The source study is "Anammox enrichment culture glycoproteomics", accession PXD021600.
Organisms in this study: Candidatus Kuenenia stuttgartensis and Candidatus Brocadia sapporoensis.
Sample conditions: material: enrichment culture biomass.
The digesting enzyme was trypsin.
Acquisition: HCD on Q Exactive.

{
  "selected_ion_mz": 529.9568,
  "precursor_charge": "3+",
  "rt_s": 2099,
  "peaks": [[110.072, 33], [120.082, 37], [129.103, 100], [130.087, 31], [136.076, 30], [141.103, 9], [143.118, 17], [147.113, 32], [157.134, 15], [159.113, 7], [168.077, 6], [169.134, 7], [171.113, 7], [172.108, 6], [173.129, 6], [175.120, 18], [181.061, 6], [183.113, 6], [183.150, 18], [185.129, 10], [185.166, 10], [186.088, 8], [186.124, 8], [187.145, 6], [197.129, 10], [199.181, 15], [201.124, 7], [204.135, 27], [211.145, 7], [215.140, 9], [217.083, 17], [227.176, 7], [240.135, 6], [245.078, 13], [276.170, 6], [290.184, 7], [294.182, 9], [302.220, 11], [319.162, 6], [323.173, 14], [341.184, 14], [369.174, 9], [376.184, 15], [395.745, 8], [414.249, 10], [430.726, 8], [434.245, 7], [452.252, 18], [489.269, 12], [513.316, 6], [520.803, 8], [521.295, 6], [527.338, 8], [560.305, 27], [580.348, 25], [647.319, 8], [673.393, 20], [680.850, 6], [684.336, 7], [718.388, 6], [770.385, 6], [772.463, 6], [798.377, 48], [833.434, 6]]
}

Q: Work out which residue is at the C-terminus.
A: Lysine, K.

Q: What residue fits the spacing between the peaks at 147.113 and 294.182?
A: The observed gap, 147.069, agrees with the residue mass of phenylalanine (F), 147.068.

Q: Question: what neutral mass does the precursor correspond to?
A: (m/z − 1.00728) × 3 = 1586.849 Da.

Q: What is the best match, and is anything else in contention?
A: DEVRPSNPIKGTFK
P(correct): 99%

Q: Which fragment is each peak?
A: y(1)-H2O = 129.103, b(7) = 798.377, imm F = 120.082, y(1) = 147.113, y(1)-NH3 = 130.087, y(5) = 580.348, y(4) = 452.252, a(2) = 217.083, b(2) = 245.078, y(2) = 294.182, y(7)++ = 395.745, y(4)-H2O = 434.245, b(6) = 684.336, y(2)-H2O = 276.170, a(7) = 770.385
Looks chimeric with: QGTVIALGDGK [z=2] - b(2) = 186.088, y(2) = 204.135, y(3) = 319.162, y(4) = 376.184, y(5) = 489.269, y(6) = 560.305, y(7) = 673.393, y(8) = 772.463